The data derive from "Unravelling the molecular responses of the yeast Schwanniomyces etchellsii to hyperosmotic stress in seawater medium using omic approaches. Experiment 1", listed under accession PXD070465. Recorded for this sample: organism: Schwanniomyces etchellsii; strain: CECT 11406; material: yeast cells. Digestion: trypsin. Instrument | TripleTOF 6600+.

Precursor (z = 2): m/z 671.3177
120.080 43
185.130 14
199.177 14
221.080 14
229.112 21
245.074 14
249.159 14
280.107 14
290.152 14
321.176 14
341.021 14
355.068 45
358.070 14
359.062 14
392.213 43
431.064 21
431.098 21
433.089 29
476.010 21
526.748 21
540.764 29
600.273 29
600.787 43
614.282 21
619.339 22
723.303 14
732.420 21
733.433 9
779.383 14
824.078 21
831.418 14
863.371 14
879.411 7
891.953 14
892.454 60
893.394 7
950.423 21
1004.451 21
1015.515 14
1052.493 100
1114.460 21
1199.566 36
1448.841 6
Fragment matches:
120.080,imm(F)
185.130,int(LA)
290.152,b3
321.176,y3
392.213,y4
526.748,y9²⁺
600.273,y10²⁺
619.339,y6
723.303,b6
732.420,y7
892.454,y8
950.423,b8
1004.451,b9-NH3
1052.493,y9
1199.566,y10
Top candidate: AAFC[Carbamidomethyl]C[Carbamidomethyl]LNLASSK
Confidence in the match: 0.99
Mods: carbamidomethylation on C4 and carbamidomethylation on C5 | Matched intensity: 48% | Neutral mass: 1340.621 Da